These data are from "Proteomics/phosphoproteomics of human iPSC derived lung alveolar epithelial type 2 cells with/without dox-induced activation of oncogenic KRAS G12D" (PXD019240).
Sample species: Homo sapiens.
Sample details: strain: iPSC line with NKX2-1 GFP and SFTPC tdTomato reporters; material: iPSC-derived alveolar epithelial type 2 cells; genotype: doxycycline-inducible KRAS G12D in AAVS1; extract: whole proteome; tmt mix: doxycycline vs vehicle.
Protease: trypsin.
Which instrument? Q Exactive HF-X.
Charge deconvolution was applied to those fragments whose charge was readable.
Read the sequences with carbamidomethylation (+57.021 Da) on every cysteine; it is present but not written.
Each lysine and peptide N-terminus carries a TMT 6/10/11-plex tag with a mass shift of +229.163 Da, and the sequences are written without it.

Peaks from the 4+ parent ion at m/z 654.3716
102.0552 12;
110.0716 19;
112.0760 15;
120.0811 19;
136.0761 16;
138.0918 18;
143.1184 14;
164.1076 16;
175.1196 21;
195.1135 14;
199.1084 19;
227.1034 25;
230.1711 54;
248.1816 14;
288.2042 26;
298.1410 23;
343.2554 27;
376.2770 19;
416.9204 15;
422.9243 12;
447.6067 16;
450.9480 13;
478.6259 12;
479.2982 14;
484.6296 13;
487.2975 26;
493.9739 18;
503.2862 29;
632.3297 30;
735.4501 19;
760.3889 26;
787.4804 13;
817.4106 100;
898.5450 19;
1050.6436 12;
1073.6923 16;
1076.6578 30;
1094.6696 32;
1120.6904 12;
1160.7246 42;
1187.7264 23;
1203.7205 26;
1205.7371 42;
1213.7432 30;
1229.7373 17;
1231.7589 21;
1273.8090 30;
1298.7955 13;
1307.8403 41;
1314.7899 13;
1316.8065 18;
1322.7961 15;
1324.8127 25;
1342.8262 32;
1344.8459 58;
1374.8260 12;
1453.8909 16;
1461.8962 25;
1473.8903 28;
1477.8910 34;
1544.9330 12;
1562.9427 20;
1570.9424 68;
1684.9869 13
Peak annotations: [(102.0552, "immonium E"), (175.1196, "y1"), (230.1711, "tag ion"), (288.2042, "y2"), (298.1410, "PEA internal"), (343.2554, "b1"), (503.2862, "b2"), (632.3297, "b3"), (760.3889, "b4"), (817.4106, "b5"), (1073.6923, "y7"), (1160.7246, "y8"), (1273.8090, "y9"), (1344.8459, "y10"), (1473.8903, "y11"), (1570.9424, "y12"), (1684.9869, "y13")]
Putative IDs:
1. LCEQGINPEALSSVIKELR, 99%
Chemical formula: C108[13C]8H198N28[15N]2O35S | Calculated monoisotopic mass: 2613.4566 Da | Precursor mass error: +0.3 ppm | Explained intensity: 40% | Cleavages seen: 14 of 18 | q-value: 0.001 | Protein match: Mitotic-spindle organizing protein 1 (MZT1, Q08AG7) | Location: 50-68 | Measured neutral mass: 2613.457 Da | Residues the ladder does not order: S13-E17